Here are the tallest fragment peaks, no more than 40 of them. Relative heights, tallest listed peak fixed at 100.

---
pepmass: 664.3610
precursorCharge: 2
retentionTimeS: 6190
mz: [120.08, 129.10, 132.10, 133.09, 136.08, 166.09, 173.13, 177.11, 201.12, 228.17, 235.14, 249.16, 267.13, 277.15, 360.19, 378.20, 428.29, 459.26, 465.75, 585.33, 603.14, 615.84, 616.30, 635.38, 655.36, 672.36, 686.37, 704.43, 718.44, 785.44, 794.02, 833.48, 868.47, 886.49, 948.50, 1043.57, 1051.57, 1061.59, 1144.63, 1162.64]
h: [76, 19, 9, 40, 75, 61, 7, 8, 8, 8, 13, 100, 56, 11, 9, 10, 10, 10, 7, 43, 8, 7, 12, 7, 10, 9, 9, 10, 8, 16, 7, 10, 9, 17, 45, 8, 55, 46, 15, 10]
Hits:
1. IYTVKVEDLTF | 99%
Elemental formula: C63H98N12O19 | Monoisotopic mass: 1326.7071 Da | Precursor error: +0.2 ppm | Share of listed intensity explained: 72% | Backbone bonds with an ion: 7 of 10 | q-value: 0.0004 | From protein: Protein arginine N-methyltransferase 1 (PRMT1, Q99873) | Species: Homo sapiens | Measured neutral mass: 1326.707 Da
Peaks accounted for:
249.16  a2
120.08  immonium F
136.08  immonium Y
166.09  y1
267.13  y2
1051.57  y9
1061.59  b9
948.50  b8
1144.63  b10-H2O
277.15  b2
833.48  b7
459.26  b4-H2O
378.20  b3
428.29  int(TVKV)
704.43  b6
1162.64  b10
655.36  precursor-H2O 2+
360.19  b3-H2O
228.17  int(VK)
201.12  int(TV)
173.13  int(TV-CO)
465.75  b8-H2O 2+

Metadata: The analysed material came from Homo sapiens. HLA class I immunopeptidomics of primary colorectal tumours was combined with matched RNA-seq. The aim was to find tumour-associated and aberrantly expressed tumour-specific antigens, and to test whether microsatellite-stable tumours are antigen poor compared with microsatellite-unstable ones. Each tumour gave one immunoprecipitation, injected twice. Recorded for this sample: material: primary tumor tissue (large intestine); clinical group: colorectal adenocarcinoma; extract: HLA class I peptides (W6/32 immunoprecipitation). Note that the peptides were measured with no protease digestion. Source instrument: Orbitrap Ascend.